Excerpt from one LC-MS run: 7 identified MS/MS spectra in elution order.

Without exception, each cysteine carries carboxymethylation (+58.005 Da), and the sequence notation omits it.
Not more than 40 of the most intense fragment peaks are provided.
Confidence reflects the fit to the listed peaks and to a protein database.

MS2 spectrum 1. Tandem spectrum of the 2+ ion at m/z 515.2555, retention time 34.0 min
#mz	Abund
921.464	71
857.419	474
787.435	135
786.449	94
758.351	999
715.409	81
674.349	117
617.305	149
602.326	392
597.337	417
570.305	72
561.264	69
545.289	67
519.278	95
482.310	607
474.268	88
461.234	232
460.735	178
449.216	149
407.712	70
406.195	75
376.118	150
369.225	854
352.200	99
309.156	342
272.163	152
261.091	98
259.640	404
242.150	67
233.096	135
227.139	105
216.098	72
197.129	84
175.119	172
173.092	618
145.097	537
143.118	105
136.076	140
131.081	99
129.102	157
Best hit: TAVCDIPPR
P(correct): 99%
Peak identities:
175.119 y(1)
369.225 y(3)
482.310 y(4)
597.337 y(5)
857.419 y(7)
173.092 b(2)
272.163 b(3)
758.351 b(7)
352.200 y(3)-NH3
145.097 a(2)
233.096 int VC-CO
261.091 int VC
376.118 int VCD

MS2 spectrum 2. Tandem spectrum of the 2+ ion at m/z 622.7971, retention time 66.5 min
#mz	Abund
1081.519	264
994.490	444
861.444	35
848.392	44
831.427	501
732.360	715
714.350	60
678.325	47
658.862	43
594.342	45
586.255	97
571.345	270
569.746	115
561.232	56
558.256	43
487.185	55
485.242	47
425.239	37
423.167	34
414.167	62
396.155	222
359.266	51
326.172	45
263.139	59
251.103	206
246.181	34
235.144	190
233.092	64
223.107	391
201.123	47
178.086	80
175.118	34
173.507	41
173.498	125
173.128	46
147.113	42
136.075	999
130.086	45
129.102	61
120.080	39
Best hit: YSYVCPDLVK
P(correct): 99%
Peak identities:
147.113 y(1)
246.181 y(2)
359.266 y(3)
571.345 y(5)
732.360 y(6)
831.427 y(7)
994.490 y(8)
1081.519 y(9)
251.103 b(2)
414.167 b(3)
129.102 y(1)-H2O
130.086 y(1)-NH3
714.350 y(6)-H2O
233.092 b(2)-H2O
396.155 b(3)-H2O
223.107 a(2)
235.144 int YV-CO
263.139 int YV
326.172 int PDL
425.239 int PDLV
487.185 int CPDL
136.075 imm. Y

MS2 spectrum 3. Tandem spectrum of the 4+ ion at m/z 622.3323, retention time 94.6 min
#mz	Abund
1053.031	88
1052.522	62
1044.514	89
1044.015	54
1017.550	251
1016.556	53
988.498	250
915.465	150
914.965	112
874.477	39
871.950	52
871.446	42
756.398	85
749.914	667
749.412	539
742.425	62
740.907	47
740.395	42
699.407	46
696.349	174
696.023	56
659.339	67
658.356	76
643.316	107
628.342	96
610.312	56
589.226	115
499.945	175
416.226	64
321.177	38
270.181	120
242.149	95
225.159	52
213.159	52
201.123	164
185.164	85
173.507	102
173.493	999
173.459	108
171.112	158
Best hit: VAVIQFSEDPRVEFLLNAHSSK
P(correct): 99%
Peak identities:
321.177 y(3)
643.316 y(6)
756.398 y(7)
1016.556 y(9)
749.412 y(13)^2
499.945 y(13)^3
871.446 y(15)^2
914.965 y(16)^2
610.312 y(16)^3
988.498 y(17)^2
659.339 y(17)^3
1052.522 y(18)^2
171.112 b(2)
270.181 b(3)
874.477 b(8)
740.907 y(13)-NH3^2
1044.015 y(18)-NH3^2
742.425 int PRVEFL
749.914 y(13)^2 13C
871.950 y(15)^2 13C
915.465 y(16)^2 13C
1044.514 y(18)-NH3^2 13C
1053.031 y(18)^2 13C

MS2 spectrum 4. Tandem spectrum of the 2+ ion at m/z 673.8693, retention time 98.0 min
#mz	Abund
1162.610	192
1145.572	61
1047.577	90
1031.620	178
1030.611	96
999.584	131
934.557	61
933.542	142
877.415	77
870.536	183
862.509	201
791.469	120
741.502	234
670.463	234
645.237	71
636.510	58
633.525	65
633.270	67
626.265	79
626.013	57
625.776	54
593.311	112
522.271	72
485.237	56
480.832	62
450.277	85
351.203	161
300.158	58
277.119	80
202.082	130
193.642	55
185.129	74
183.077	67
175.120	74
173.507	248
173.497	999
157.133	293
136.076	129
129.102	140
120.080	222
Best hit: AIDNAADLLVFGK
P(correct): 99%
Peak identities:
351.203 y(3)
450.277 y(4)
791.469 y(7)
862.509 y(8)
933.542 y(9)
1047.577 y(10)
1162.610 y(11)
185.129 b(2)
300.158 b(3)
485.237 b(5)
129.102 y(1)-H2O
1145.572 y(11)-NH3
157.133 a(2)
120.080 imm. F

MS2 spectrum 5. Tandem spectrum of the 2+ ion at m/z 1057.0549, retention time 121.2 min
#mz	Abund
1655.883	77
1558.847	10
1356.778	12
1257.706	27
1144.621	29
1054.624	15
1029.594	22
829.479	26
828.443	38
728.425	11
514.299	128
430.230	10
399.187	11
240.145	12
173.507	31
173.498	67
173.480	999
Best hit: LEGSAPSDVLDSLTTIPELR
P(correct): 90%
Peak identities:
514.299 y(4)
728.425 y(6)
829.479 y(7)
1029.594 y(9)
1144.621 y(10)
1257.706 y(11)
1356.778 y(12)
1558.847 y(14)
1655.883 y(15)
828.443 y(15)^2
399.187 int PSDV

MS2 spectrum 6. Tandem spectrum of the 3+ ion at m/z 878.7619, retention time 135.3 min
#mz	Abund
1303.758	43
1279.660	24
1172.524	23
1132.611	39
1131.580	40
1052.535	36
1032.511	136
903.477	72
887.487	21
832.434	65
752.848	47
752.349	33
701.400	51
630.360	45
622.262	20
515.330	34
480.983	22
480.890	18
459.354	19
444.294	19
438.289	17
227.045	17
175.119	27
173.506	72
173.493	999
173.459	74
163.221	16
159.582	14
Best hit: LALADAGDTVEDANFVEAMADAGVLR
P(correct): 90%
Peak identities:
175.119 y(1)
444.294 y(4)
515.330 y(5)
630.360 y(6)
701.400 y(7)
832.434 y(8)
903.477 y(9)
1032.511 y(10)
1131.580 y(11)

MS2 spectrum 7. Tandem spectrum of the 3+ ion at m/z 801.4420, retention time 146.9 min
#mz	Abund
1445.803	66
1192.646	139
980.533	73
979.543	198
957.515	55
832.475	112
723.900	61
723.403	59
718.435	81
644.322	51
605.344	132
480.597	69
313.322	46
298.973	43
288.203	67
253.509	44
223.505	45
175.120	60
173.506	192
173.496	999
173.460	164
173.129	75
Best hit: SLITEATQLGPVGGVFNLAM[Oxidation]VLR
P(correct): 90%
Peak identities:
175.120 y(1)
288.203 y(2)
605.344 y(5)
718.435 y(6)
832.475 y(7)
979.543 y(8)
1192.646 y(11)
1445.803 y(14)
723.403 y(14)^2
957.515 b(9)
173.129 a(2)
723.900 y(14)^2 13C

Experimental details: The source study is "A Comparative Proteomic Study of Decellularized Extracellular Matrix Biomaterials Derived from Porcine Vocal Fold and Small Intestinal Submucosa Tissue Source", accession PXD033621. Source organism: Sus scrofa. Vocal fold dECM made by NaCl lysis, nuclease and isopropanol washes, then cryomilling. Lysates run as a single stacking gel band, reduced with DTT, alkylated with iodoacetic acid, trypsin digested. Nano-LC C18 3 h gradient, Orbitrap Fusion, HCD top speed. Recorded for this sample: material: vocal fold; treatment: decellularized. The peptides result from digestion with trypsin. Spectrometer: Orbitrap Fusion.